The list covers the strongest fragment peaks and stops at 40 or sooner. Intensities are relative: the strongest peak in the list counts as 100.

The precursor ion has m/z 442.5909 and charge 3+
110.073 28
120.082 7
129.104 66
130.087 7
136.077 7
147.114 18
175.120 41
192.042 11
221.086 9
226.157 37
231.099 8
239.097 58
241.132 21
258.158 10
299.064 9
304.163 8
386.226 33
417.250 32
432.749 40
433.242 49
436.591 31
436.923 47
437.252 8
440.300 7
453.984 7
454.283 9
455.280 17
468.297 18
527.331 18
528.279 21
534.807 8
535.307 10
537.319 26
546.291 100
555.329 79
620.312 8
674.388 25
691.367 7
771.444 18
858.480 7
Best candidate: TRPISPKEIER (99%)
PTMs: none
Formula: C57H100N18O18
Precursor neutral mass: 1324.751 Da
Order not shown by the fragments: T1-R2, P3-I4
What each peak is: y1+ at 175.120, internal-PK at 226.157, b2-NH3+ at 241.132, b2+ at 258.158, y2+ at 304.163, y6++ at 386.226, y3+ at 417.250, precursor-H2O+++ at 436.591, precursor-H2O+++ isotope at 436.923, a4+ at 440.300, internal-RPIS at 454.283, b4+ at 468.297, a5+ at 527.331, y4-H2O+ at 528.279, y9++ at 534.807, y9++ isotope at 535.307, b5-H2O+ at 537.319, y4+ at 546.291, b5+ at 555.329, y5+ at 674.388, y6+ at 771.444, y7+ at 858.480

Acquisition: The specimen is from Homo sapiens. Proteolysis was carried out with trypsin. The peptide ions were fragmented by HCD.